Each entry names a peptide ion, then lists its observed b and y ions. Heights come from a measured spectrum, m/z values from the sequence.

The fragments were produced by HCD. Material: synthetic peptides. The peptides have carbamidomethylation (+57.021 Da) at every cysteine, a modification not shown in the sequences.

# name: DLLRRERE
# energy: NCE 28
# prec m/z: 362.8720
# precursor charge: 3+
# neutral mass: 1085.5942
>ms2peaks
229.118 / 100 b2;
295.156 / 100 y4^2;
304.162 / 67 y2;
327.706 / 33 b5^2;
429.749 / 100 y6^2;
433.204 / 67 y3;
470.278 / 67 b7^2

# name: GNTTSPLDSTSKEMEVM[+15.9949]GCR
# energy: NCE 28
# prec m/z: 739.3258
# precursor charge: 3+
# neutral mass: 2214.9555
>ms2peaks
172.072 / 14 b2;
175.119 / 2 y1;
273.119 / 10 b3;
374.167 / 2 b4;
392.171 / 5 y3;
461.199 / 4 b5;
539.206 / 5 y4;
578.251 / 2 y9^2;
621.767 / 4 y10^2;
638.275 / 7 y5;
672.291 / 2 y11^2;
715.807 / 11 y12^2;
767.317 / 7 y6;
829.863 / 4 y14^2;
878.389 / 100 y15^2;
898.358 / 6 y7;
912.903 / 5 b17^2;
921.905 / 64 y16^2;
972.429 / 40 y17^2;
1022.953 / 17 y18^2;
1027.401 / 6 y8

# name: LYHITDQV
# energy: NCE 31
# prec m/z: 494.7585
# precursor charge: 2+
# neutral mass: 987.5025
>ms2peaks
118.086 / 29 y1;
246.145 / 2 y2;
277.155 / 2 b2;
314.676 / 2 b5^2;
372.190 / 12 b6^2;
414.214 / 100 b3;
436.219 / 2 b7^2;
527.298 / 24 b4;
628.345 / 13 b5;
743.372 / 29 b6;
871.431 / 14 b7

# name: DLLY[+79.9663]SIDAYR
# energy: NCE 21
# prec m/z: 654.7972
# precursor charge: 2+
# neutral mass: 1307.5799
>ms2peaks
175.119 / 8 y1;
229.118 / 37 b2;
338.182 / 8 y2;
342.202 / 25 b3;
409.219 / 9 y3;
524.246 / 17 y4;
540.742 / 100 y8^2;
585.232 / 19 b4;
597.284 / 5 y9^2;
637.330 / 9 y5;
672.264 / 4 b5;
724.362 / 33 y6;
785.348 / 3 b6;
900.375 / 5 b7;
967.392 / 67 y7;
971.412 / 3 b8;
1080.476 / 23 y8;
1134.475 / 3 b9

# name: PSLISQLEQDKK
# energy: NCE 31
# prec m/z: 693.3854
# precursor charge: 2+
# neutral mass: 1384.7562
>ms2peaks
147.113 / 9 y1;
185.092 / 28 b2;
275.208 / 26 y2;
298.176 / 67 b3;
390.235 / 7 y3;
411.260 / 18 b4;
488.259 / 4 y8^2;
498.292 / 4 b5;
518.293 / 12 y4;
544.801 / 5 y9^2;
601.343 / 14 y10^2;
626.351 / 5 b6;
644.859 / 18 y11^2;
647.336 / 16 y5;
739.435 / 5 b7;
760.420 / 21 y6;
868.477 / 5 b8;
888.479 / 12 y7;
975.511 / 100 y8;
996.536 / 4 b9;
1088.595 / 39 y9;
1111.563 / 11 b10;
1201.679 / 14 y10;
1239.658 / 2 b11;
1288.711 / 18 y11

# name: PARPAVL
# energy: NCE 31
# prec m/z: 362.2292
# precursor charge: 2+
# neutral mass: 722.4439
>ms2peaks
132.102 / 35 y1;
169.097 / 7 b2;
211.629 / 2 b4^2;
231.170 / 5 y2;
247.148 / 31 b5^2;
296.682 / 3 b6^2;
325.198 / 24 b3;
399.260 / 3 y4;
422.251 / 2 b4;
493.288 / 100 b5;
555.361 / 7 y5;
592.357 / 29 b6;
626.398 / 32 y6

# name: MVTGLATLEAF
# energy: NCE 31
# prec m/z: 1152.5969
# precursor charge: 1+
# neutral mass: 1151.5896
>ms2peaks
166.086 / 17 y1;
231.116 / 34 b2;
332.164 / 35 b3;
389.185 / 63 b4;
502.269 / 100 b5;
573.307 / 89 b6;
674.354 / 85 b7;
787.438 / 25 b8;
916.481 / 23 b9

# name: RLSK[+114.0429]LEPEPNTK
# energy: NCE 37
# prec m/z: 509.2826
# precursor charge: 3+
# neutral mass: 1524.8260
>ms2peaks
147.113 / 9 y1;
248.160 / 14 y2;
270.192 / 5 b2;
300.185 / 1 b4^2;
343.179 / 10 y6^2;
356.727 / 3 b5^2;
357.224 / 11 b3;
362.203 / 8 y3;
421.248 / 2 b6^2;
459.256 / 100 y4;
588.299 / 8 y5;
599.362 / 18 b4;
685.352 / 52 y6;
712.446 / 8 b5;
841.489 / 12 b6;
927.478 / 2 y8

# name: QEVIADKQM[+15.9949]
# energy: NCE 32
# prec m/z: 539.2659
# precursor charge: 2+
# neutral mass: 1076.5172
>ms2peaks
166.053 / 18 y1;
258.108 / 36 b2;
294.112 / 23 y2;
357.177 / 24 b3;
361.181 / 3 y6^2;
422.207 / 21 y3;
470.261 / 1 b4;
537.234 / 39 y4;
608.271 / 100 y5;
721.355 / 45 y6;
784.420 / 2 b7;
820.423 / 24 y7;
912.479 / 2 b8;
949.466 / 3 y8

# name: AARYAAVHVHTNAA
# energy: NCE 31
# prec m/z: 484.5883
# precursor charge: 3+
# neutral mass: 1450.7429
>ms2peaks
143.081 / 8 b2;
161.092 / 32 y2;
299.183 / 8 b3;
302.664 / 10 b6^2;
375.188 / 8 y7^2;
420.727 / 56 b8^2;
470.262 / 24 b9^2;
513.242 / 6 y5;
533.283 / 19 b5;
538.791 / 78 b10^2;
589.315 / 35 b11^2;
604.320 / 81 b6;
612.310 / 8 y6;
646.336 / 100 b12^2;
655.342 / 16 y12^2;
681.855 / 36 b13^2;
690.860 / 10 y13^2;
703.389 / 60 b7;
749.369 / 10 y7;
840.448 / 14 b8;
939.516 / 40 b9